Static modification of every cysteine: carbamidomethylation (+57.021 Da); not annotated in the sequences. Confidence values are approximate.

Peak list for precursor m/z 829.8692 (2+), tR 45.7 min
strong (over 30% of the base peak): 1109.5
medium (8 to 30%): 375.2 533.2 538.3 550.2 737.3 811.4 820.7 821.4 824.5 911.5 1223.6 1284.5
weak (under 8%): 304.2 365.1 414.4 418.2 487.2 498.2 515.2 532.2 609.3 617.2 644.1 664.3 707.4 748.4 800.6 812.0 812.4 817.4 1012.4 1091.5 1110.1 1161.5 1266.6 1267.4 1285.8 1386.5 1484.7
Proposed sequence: GQSYNPTSSQAYAER - 99%
Molecular formula: C69H103N21O27; Precursor mass error: -5.7 ppm; Backbone bonds with an ion: 12 of 14; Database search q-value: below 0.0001; Observed mass: 1657.724 Da; Residues whose order the peaks leave open: G1-S3
Annotated peaks:
304.2	y2
375.2	y3
418.2	b4-H2O
532.2	b5-H2O
533.2	b5-NH3
538.3	y4
550.2	b5
609.3	y5
737.3	y6
748.4	b7
817.4	b8-H2O
820.7	precursor-H2O 2+
824.5	y7
911.5	y8
1012.4	y9
1091.5	y10-H2O
1109.5	y10
1223.6	y11
1266.6	b12-H2O
1284.5	b12
1386.5	y12
1484.7	b14

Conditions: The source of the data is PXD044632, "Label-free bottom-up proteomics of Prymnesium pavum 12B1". Sample species: Prymnesium parvum. Experimental condition: strain: 12B1; material: lyophilized cell pellet; extract: tryptic peptides (urea/SDS lysate). Digestion of the proteins employed trypsin. Peptides were fragmented with CID and the spectra were recorded on Orbitrap Fusion. The fragment scans are low resolution (about ±0.5 m/z).